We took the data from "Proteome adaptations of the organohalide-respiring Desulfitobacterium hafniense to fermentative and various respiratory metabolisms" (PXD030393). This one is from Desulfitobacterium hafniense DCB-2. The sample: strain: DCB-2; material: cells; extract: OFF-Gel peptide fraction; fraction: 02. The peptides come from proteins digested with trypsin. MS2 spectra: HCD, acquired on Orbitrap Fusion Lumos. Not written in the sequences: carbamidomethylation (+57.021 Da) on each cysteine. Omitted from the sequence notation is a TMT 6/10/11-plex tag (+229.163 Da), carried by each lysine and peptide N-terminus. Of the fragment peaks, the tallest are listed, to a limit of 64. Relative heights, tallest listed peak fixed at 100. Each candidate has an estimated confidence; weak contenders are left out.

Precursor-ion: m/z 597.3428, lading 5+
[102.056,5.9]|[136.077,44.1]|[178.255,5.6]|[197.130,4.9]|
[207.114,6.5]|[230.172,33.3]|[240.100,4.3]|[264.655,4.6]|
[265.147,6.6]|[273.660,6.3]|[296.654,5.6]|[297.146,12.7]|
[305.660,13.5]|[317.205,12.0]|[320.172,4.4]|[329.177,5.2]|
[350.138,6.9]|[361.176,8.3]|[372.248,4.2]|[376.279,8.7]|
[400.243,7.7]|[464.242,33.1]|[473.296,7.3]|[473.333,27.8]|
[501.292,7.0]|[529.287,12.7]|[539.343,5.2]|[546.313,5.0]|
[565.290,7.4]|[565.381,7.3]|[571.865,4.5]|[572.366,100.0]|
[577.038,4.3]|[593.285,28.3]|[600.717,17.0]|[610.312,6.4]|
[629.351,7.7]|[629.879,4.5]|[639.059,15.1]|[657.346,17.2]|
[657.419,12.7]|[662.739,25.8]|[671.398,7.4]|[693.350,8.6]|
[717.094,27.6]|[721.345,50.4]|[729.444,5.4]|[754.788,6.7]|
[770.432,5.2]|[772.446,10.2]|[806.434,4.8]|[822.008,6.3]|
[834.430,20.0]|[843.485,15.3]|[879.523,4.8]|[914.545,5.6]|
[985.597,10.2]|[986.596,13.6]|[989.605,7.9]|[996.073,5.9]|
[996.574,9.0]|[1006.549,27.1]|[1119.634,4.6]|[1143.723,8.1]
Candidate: SM(ox)EQIYADAIKDPSKEPK 99%
Mass error: +7.4 ppm; Explained intensity: 69%; Bond coverage: 14 of 17; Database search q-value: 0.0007
Assignments: 102.06 (imm E) | 136.08 (imm Y) | 230.17 (whole tag) | 317.21 (b1) | 350.14 (internal YAD) | 376.28 (y1) | 400.24 (b2-CH4SO) | 464.24 (b2) | 473.30 (internal KD) | 473.33 (y2) | 529.29 (b3-CH4SO) | 539.34 (y8(3+)) | 565.29 (a3) | 572.37 (y6(2+)) | 577.04 (y9(3+)) | 593.29 (b3) | 600.72 (y10(3+)) | 629.88 (y7(2+)) | 639.06 (y11(3+)) | 657.35 (b4-CH4SO) | 657.42 (internal DAIK) | 662.74 (y12(3+)) | 671.40 (internal PSKE) | 693.35 (a4) | 717.09 (y13(3+)) | 721.35 (b4) | 754.79 (y14(3+)) | 770.43 (b5-CH4SO) | 806.43 (a5) | 834.43 (b5) | 1143.72 (y6)